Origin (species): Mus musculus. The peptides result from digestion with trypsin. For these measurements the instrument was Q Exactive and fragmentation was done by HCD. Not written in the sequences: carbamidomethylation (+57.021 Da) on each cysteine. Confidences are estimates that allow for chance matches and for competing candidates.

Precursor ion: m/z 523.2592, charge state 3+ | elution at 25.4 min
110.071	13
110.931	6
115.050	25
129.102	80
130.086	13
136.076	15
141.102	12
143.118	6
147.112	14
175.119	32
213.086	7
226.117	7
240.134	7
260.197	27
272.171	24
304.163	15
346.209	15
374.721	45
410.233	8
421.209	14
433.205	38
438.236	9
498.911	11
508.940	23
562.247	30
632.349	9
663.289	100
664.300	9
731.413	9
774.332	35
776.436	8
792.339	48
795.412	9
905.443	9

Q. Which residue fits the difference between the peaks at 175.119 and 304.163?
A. Difference 129.044, in line with glutamate (E) (residue mass 129.043).

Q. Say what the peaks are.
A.
m/z 175.12: y1 +R
m/z 304.16: y2 +E
m/z 433.21: y3 +E
m/z 562.25: y4 +E
m/z 663.29: y5 +T
m/z 792.34: y6 +E
m/z 421.21: b3 +KYE
m/z 776.44: b5 +K(gg)L
m/z 774.33: y6-H2O
m/z 136.08: Imm-Y

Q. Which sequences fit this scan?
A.
1) KYEK(gg)LETEEER (98%)

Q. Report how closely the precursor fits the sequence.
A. The calculated m/z is 523.2581, so the error is +2.0 ppm.

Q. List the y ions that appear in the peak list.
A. y1, y2, y3, y4, y5 and y6.